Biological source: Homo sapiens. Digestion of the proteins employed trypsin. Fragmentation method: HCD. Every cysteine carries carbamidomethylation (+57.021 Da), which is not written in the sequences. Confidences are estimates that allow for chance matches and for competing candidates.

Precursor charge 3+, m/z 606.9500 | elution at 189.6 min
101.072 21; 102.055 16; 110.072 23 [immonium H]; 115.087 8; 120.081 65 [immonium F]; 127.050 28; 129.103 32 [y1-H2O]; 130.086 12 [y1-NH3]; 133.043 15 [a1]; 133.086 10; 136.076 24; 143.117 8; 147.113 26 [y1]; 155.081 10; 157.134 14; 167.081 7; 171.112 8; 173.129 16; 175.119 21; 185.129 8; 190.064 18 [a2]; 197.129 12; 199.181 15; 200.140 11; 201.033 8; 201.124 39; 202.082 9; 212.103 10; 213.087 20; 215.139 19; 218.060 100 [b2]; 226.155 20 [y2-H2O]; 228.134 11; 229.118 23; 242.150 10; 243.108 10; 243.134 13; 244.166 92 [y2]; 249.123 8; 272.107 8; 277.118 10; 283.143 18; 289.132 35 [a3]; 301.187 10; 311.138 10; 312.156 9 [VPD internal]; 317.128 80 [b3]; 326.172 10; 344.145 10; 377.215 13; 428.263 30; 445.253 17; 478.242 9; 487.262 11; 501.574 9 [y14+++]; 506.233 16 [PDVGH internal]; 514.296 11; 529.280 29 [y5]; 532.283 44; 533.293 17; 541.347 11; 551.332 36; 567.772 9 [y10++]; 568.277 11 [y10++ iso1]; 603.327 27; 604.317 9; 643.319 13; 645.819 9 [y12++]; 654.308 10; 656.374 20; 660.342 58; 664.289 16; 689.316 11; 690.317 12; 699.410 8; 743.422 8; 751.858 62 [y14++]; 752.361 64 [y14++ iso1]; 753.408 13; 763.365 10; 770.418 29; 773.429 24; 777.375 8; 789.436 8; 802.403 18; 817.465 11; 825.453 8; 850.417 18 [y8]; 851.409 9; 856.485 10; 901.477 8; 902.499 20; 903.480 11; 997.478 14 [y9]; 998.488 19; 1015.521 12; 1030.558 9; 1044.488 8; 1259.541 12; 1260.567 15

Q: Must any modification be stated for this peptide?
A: No.

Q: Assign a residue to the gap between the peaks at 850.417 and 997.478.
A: Spacing 147.061 -> phenylalanine (F), residue mass 147.068.

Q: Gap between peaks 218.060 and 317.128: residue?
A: The observed gap, 99.068, agrees with the residue mass of valine (V), 99.068.

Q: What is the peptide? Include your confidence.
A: CGVPDVGHFSSFPGMPK
Estimated probability: 0.99